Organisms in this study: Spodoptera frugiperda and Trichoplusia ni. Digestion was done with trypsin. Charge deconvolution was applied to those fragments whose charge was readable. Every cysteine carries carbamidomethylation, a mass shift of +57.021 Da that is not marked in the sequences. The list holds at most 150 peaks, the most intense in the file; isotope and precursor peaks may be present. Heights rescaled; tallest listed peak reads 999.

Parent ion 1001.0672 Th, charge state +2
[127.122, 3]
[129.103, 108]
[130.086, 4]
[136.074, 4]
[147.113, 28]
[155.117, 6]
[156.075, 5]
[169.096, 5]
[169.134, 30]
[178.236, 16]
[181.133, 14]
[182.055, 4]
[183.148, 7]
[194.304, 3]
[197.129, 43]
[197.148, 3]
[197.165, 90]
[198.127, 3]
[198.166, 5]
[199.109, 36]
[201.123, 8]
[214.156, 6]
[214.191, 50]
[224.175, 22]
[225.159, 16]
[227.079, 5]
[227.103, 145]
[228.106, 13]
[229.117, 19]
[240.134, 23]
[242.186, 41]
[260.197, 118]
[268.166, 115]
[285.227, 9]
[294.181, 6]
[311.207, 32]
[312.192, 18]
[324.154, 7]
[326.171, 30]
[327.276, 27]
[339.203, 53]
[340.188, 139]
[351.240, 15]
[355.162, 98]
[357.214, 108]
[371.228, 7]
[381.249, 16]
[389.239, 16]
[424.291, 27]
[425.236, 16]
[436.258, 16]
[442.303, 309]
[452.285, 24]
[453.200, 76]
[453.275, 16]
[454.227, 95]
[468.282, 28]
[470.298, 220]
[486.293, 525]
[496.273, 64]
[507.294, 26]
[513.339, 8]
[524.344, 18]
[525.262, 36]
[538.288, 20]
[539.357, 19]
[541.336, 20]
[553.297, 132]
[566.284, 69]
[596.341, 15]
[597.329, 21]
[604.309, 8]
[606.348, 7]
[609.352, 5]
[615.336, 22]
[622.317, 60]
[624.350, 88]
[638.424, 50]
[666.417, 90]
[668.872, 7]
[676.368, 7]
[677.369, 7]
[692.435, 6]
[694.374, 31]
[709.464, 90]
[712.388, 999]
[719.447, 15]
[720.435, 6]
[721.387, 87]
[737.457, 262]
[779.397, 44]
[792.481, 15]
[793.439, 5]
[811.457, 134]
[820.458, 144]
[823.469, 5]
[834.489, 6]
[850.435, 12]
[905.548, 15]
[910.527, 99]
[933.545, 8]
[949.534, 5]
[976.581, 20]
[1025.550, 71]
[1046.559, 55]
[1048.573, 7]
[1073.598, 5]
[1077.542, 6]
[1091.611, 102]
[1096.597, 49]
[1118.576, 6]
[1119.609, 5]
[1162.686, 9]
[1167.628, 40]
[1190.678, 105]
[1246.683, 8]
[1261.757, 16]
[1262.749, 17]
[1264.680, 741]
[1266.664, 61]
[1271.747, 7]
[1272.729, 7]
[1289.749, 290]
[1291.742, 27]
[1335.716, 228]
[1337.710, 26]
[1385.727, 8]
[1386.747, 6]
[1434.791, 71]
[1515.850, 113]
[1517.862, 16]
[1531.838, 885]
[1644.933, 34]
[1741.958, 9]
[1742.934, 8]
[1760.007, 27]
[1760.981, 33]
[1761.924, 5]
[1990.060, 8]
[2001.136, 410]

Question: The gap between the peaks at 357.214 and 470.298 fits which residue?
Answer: The difference is 113.084, which corresponds to leucine or isoleucine (L/I), residue mass 113.084.

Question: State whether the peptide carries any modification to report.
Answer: The answer is no.

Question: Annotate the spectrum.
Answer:
- 147.113: y1
- 260.197: y2
- 389.239: y3
- 486.293: y4
- 615.336: y5
- 712.388: y6
- 811.457: y7
- 910.527: y8
- 1025.550: y9
- 1096.597: y10
- 1167.628: y11
- 1264.680: y12
- 1335.716: y13
- 1434.791: y14
- 1531.838: y15
- 1644.933: y16
- 242.186: b2
- 357.214: b3
- 470.298: b4
- 666.417: b6
- 737.457: b7
- 905.548: b9
- 453.275: b9++
- 976.581: b10
- 1091.611: b11
- 1190.678: b12
- 1289.749: b13
- 1515.850: b15
- 129.103: y1-H2O
- 130.086: y1-NH3
- 371.228: y3-H2O
- 468.282: y4-H2O
- 597.329: y5-H2O
- 694.374: y6-H2O
- 793.439: y7-H2O
- 1742.934: y17-NH3
- 224.175: b2-H2O
- 225.159: b2-NH3
- 339.203: b3-H2O
- 340.188: b3-NH3
- 452.285: b4-H2O
- 719.447: b7-H2O
- 720.435: b7-NH3
- 1073.598: b11-H2O
- 1271.747: b13-H2O
- 1272.729: b13-NH3
- 214.191: a2
- 442.303: a4
- 638.424: a6
- 709.464: a7
- 1162.686: a12
- 1261.757: a13
- 2001.136: precursor
- 169.096: internal AP
- 169.134: internal PV-CO
- 197.129: internal PV
- 199.109: internal PE-CO
- 201.123: internal ID-CO
- 227.103: internal PE
- 229.117: internal ID
- 240.134: internal APA
- 268.166: internal PVA
- 324.154: internal PEP
- 326.171: internal DLP
- 355.162: internal PAAD
- 381.249: internal LPVA
- 436.258: internal PVAPA
- 453.200: internal PEPE
- 454.227: internal PAADV
- 507.294: internal PVAPAA
- 553.297: internal PAADVV
- 566.284: internal PEPEL
- 228.106: internal PE 13C

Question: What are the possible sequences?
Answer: KIDLPVAPAADVVPEPELK
Confidence in the match: 0.99
Next best: none found

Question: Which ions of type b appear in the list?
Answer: b2, b3, b4, b6, b7, b9, b10, b11, b12, b13 and b15.

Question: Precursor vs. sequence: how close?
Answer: The error is +0.2 ppm relative to the theoretical m/z of 1001.0670.

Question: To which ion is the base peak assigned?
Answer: Ion y6 is the peak at m/z 712.388: the last 6 residues (PEPELK), charge 1+.